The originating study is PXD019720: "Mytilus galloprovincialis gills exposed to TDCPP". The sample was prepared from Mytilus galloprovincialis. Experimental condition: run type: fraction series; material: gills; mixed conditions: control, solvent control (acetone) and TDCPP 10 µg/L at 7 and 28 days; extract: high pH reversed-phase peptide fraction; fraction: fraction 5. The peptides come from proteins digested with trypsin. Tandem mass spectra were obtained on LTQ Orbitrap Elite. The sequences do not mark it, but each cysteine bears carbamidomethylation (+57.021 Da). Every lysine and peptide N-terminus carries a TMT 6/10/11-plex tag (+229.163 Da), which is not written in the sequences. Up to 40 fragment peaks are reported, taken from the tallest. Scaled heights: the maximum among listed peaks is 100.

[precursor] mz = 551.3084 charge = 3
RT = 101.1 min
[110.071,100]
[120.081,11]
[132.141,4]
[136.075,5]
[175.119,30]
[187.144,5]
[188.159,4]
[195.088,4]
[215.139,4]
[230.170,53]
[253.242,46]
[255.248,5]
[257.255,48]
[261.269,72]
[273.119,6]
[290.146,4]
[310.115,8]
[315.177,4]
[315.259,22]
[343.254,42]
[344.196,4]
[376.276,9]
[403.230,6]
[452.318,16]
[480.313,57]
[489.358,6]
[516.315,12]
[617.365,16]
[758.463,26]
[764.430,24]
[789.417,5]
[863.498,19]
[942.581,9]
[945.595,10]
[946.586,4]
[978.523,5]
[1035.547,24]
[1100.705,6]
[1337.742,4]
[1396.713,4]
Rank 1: LHHGDVFTIIDR, 0.99
PTMs: only the fixed ones; Error: -0.7 ppm; Bonds covered: 9 of 11; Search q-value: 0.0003; Order not fixed by the main ion series: H3-G4, F7-T8
Marked peaks:
mz,ion
110.071,imm(H)
120.081,imm(F)
175.119,y1
187.144,internal TI-CO
195.088,internal HG
215.139,internal TI
230.170,whole tag
273.119,y2-NH3
290.146,y2
310.115,internal HGD
315.259,a1
343.254,b1
403.230,y3
452.318,a2
480.313,b2
516.315,y4
764.430,y6
789.417,b5
863.498,y7
978.523,y8